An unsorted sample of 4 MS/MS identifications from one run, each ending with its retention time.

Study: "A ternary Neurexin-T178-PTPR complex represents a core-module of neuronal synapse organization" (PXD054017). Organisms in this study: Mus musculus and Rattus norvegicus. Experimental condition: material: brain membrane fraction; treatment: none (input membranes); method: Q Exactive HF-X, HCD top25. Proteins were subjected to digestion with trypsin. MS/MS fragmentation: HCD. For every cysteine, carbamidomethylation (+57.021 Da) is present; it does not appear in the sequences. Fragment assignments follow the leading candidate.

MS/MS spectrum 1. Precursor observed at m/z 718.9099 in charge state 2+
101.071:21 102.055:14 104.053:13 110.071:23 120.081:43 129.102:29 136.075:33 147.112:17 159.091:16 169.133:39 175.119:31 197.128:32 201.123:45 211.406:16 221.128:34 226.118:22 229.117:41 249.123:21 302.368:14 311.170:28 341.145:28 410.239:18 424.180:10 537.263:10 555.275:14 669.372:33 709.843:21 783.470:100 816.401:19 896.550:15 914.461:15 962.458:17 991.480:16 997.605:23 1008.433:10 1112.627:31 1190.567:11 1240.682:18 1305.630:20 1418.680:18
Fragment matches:
- y1 +R, 175.119
- y7, 783.470
- y8 +L, 896.550
- y9 +T, 997.605
- y10 +D, 1112.627
- y11 +Q, 1240.682
- y12++ +P, 669.372
- b2 +VP, 197.128
- a2, 169.133
- int PQD, 341.145
- int PQDTL, 555.275
- imm(Q), 101.071
- imm(E), 102.055
First choice: VPQDTLPGVELLR
Est. probability: 99%
Eluted at 105.1 min

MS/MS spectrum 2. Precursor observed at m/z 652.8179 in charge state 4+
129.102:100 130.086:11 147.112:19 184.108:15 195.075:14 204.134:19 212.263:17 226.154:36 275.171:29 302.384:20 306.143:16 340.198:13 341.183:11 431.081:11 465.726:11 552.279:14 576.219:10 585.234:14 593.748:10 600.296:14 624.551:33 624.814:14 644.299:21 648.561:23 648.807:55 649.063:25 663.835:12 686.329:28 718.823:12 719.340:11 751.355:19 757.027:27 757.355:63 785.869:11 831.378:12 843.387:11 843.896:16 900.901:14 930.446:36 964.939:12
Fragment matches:
- y1 +K, 147.112
- y2 +G, 204.134
- y3 +A, 275.171
- y9, 930.446
- y9++, 465.726
- y13++, 663.835
- y15++ +DE, 785.869
- y16++ +D, 843.387
- y17++ +D, 900.901
- y18++ +K, 964.939
- y19+++ +K, 686.329
- y21+++ +PD, 757.027
- b3 +NPK, 340.198
- b5 +PD, 552.279
- y1-H2O, 129.102
- y1-NH3, 130.086
- b2-NH3, 195.075
- b13-NH3++, 718.823
- b15-NH3++, 831.378
- a2, 184.108
- precursor-NH3++++, 648.561
- int PK, 226.154
- int KPD, 341.183
- precursor-NH3++++ iso1, 648.807
- precursor-NH3++++ iso2, 649.063
- y21+++ iso1, 757.355
- y16++ iso1, 843.896
First choice: NPKPDKKDDDENGPKPNSDLEAGK
Est. probability: 99%
Eluted at 25.0 min

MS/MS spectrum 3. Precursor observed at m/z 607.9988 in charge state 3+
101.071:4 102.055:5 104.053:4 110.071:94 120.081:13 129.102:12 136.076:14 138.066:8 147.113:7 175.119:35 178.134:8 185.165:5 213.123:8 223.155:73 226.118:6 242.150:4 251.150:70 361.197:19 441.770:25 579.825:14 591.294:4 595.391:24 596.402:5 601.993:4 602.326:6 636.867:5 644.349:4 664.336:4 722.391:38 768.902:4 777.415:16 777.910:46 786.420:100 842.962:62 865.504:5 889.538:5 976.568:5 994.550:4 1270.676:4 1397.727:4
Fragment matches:
- y1 +R, 175.119
- y5, 595.391
- y7++ +MR, 441.770
- y9++ +FE, 579.825
- y10++ +E, 644.349
- y12++ +GV, 722.391
- y13++ +Q, 786.420
- y14++ +L, 842.962
- b2 +HL, 251.150
- b6, 664.336
- y7-NH3, 865.504
- y8-NH3, 994.550
- y13-H2O++, 777.415
- y13-NH3++, 777.910
- b3-H2O, 361.197
- a2, 223.155
- precursor-H2O+++, 601.993
- precursor-NH3+++, 602.326
- int LQ, 242.150
- imm(Q), 101.071
- imm(E), 102.055
- imm(M), 104.053
- imm(H), 110.071
- imm(F), 120.081
- y5 iso1, 596.402
First choice: HLQGVEFEMRPPLLR
Est. probability: 99%
Eluted at 97.3 min

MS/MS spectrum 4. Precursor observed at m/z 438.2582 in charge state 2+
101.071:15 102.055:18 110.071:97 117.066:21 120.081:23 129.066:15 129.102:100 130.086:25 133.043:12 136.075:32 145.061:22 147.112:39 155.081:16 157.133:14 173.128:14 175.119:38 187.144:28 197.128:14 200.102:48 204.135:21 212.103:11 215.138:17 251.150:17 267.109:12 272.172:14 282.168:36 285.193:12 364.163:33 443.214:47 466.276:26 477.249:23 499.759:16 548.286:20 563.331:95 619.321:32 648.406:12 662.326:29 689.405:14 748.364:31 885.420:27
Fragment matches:
- y1 +R, 175.119
- y2 +P, 272.172
- y4 +PP, 466.276
- y5 +P, 563.331
- y5++, 282.168
- b2 +AG, 129.066
- b3 +A, 200.102
- a2, 101.071
First choice: AGALPPPPR
Est. probability: 99%
Eluted at 39.0 min